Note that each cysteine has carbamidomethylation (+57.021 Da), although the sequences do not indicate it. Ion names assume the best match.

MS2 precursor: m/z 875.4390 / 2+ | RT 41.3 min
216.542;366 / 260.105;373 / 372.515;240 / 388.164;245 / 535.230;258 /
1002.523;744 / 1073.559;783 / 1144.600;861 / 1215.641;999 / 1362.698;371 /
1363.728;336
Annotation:
1002.52	y10+
1073.56	y11+
1144.60	y12+
1215.64	y13+
1362.70	y14+
260.11	b2+
388.16	b3+
535.23	b4+
Candidate peptides: {"MQQFAAAQGQLSGSLGR": 0.90}
Modified residues: none | Calculated monoisotopic mass: 1748.8628 Da | Mass error: +0.4 ppm | Intensity explained: 83% | Backbone bonds with an ion: 6 of 16 | Observed mass: 1748.863 Da

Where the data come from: The digest was prepared with trypsin. Data were collected on Q Exactive HF.